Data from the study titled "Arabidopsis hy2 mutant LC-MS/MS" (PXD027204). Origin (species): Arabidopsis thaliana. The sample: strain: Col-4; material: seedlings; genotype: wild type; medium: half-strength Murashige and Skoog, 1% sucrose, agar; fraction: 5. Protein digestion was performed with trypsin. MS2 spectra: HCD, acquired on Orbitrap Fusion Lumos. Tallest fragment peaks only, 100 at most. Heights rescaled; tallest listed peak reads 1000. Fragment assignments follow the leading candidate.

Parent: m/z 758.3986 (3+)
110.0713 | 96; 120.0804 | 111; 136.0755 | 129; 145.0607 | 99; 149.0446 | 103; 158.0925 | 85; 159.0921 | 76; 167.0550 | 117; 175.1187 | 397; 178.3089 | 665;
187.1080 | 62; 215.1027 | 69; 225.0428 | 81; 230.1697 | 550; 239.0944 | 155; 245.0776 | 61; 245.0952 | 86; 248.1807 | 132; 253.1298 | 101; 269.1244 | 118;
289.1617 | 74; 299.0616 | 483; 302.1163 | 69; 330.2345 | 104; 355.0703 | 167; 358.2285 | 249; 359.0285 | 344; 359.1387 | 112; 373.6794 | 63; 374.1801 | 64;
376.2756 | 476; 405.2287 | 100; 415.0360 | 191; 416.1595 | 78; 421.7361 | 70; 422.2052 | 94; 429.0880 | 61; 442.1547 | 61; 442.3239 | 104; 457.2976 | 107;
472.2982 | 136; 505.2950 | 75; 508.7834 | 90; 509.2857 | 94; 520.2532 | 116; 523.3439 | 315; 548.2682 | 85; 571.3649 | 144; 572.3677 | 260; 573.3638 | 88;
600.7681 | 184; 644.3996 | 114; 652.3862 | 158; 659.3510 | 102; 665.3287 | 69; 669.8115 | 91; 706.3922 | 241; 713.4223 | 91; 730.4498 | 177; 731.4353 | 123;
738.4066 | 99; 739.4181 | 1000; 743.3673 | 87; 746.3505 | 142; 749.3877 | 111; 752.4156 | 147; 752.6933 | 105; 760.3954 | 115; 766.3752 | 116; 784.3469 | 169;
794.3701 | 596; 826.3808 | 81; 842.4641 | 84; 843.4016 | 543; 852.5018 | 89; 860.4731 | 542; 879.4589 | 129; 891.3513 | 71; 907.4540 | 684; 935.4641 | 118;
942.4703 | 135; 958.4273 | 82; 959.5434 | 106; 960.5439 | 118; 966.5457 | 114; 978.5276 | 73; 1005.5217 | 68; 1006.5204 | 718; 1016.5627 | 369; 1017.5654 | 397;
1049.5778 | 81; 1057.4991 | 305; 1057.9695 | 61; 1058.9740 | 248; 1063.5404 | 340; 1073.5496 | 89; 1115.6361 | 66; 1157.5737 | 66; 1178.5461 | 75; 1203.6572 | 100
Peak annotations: 376.28 [y1]; 523.34 [y2]; 652.39 [y3]; 739.42 [y4]; 852.50 [y5]; 966.55 [y6]; 358.23 [b1]; 505.30 [b2]; 665.33 [b3]; 794.37 [b4]; 907.45 [b5]; 1006.52 [b6]; 1063.54 [b7]; 1049.58 [y7-64]; 1203.66 [y9-64]; 330.23 [a1]; 766.38 [a4]; 879.46 [a5]; 978.53 [a6]; 302.12 [internal GPM[+15.9949]]; 359.14 [internal PM[+15.9949]N]; 416.16 [internal GPM[+15.9949]N]; 120.08 [immonium F]; 230.17 [intact tag]
Likeliest peptide: [+229.1629]-QFC[+57.0215]ELVGPM[+15.9949]NISEFK[+229.1629] (0.99)
Modifications: a TMT 6/10/11-plex tag on the N-terminus, carbamidomethylation on C3, oxidation on M9 and a TMT 6/10/11-plex tag on K15
Elemental formula: C96[13C]8H163N21[15N]2O29S2
Monoisotopic mass: 2272.1638 Da
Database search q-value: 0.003
Neutral mass: 2272.174 Da
Residues whose order the peaks leave open: P8-M9